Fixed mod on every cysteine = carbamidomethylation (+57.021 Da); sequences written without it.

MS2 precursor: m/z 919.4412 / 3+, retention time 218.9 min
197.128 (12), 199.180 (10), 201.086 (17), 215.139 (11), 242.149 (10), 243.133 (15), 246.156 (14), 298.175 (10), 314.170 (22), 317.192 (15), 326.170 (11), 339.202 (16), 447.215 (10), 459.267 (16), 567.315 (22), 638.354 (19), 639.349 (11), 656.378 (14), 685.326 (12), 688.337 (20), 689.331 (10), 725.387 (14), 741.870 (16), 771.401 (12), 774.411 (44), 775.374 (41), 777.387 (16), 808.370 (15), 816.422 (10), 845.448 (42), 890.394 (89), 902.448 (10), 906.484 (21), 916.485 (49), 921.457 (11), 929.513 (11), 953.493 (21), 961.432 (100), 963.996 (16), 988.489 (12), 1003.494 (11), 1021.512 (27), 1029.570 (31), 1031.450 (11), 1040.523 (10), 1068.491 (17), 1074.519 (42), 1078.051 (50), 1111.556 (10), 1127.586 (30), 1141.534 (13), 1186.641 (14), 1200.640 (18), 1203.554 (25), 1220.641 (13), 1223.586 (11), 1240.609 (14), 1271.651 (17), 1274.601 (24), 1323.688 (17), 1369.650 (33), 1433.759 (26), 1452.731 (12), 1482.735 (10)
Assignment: LDPLQASDLSAEELAELADSNDAAAAR (confidence 99%)
Modified residues: none
Elemental formula: C114H186N32O47
Theoretical neutral mass: 2755.3148 Da
Order not shown by the fragments: L1-P3, L4-Q5, D8-L9, N21-D22, A26-R27
Ions assigned: 201.086 AE internal | 215.139 EL-CO internal | 242.149 LQ internal | 243.133 EL internal | 246.156 y2 | 298.175 a3 | 314.170 ELA internal | 317.192 y3 | 326.170 b3 | 339.202 PLQ internal | 459.267 y5 | 567.315 b5 | 638.354 b6 | 688.337 y7 | 725.387 b7 | 775.374 y8 | 890.394 y9 | 953.493 b9 | 961.432 y10 | 1040.523 b10 | 1074.519 y11 | 1111.556 b11 | 1203.554 y12 | 1223.586 b12-NH3 | 1240.609 b12 | 1274.601 y13 | 1369.650 b13 | 1482.735 b14

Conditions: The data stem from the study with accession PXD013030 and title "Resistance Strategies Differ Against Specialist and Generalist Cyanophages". Conditions of this sample: organism: Synechococcus; treatment: cyanophage infection. Enzymatic digestion was performed using trypsin. Fragmentation was carried out by HCD, with Q Exactive as the instrument.